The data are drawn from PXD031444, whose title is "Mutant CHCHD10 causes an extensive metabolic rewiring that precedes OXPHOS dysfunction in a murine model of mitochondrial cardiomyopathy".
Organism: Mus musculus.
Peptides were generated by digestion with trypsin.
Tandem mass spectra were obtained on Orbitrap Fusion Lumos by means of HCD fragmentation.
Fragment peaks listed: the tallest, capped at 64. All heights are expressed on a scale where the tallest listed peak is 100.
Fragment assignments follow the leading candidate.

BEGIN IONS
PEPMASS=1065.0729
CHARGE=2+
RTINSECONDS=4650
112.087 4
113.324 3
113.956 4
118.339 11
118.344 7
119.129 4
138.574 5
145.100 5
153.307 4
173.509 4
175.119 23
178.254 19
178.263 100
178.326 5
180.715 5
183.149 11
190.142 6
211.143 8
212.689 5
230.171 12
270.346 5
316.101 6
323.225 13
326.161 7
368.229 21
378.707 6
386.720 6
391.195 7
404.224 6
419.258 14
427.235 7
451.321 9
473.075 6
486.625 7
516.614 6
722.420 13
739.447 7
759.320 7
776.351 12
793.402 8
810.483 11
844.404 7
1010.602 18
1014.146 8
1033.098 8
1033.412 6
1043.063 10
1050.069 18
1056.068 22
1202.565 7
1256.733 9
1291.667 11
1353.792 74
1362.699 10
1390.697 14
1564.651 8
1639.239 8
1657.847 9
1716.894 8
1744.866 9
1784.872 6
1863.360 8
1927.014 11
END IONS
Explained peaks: 112.087 (imm R-NH3), 175.119 (y1), 368.229 (y3-NH3), 722.420 (y7-NH3), 739.447 (y7), 759.320 (b7-NH3), 776.351 (b7), 810.483 (y8), 1010.602 (y10), 1056.068 (precursor-H2O++), 1202.565 (b11-H2O), 1256.733 (y12), 1353.792 (y13), 1362.699 (a13), 1390.697 (b13), 1657.847 (b16), 1716.894 (a17), 1744.866 (b17)
ID: MASGSWRPFVTVAPLGSPLR
Certainty: 90%
Mass error: +2.9 ppm; Intensity explained: 39%; Bond coverage: 8 of 19; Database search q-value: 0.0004; From protein: von Willebrand factor A domain-containing protein 8 (Vwa8, Q8CC88); Precursor neutral mass: 2128.131 Da; Order not shown by the fragments: M1-R7, F9-V10, T11-V12, P14-G16, P18-L19